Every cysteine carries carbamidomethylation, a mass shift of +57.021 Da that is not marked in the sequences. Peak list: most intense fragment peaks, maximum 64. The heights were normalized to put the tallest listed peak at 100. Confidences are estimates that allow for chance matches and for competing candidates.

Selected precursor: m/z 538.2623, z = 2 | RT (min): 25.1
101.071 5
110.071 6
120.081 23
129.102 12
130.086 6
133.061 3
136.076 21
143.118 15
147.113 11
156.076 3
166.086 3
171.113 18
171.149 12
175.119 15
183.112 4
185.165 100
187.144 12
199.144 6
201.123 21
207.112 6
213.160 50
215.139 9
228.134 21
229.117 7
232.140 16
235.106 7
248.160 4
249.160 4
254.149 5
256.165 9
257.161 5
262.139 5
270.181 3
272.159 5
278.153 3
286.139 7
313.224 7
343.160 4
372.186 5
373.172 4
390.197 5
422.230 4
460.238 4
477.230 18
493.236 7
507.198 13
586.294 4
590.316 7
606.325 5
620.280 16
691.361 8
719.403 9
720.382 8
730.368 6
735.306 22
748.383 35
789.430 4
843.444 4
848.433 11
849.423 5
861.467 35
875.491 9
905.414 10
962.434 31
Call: IGGLDLCDGR (0.50); alternatively LGGIDLCDGR (0.50)
Measured neutral mass: 1074.510 Da
Marked peaks under the best match:
143.12: a2+
171.11: b2+
175.12: y1+
228.13: b3+
232.14: y2+
286.14: int(GLD)
343.16: int(GGLD)
507.20: y4+
620.28: y5+
735.31: y6+
905.41: y8+
962.43: y9+

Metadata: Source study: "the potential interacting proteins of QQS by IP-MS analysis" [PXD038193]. Taxon: Arabidopsis thaliana. The sample: material: anthers; time: flower stage 12-15; genotype: wild type; extract: anti-FLAG immunoprecipitation. The digesting enzyme was trypsin. The fragmentation method was HCD, and the measurements were made on LTQ.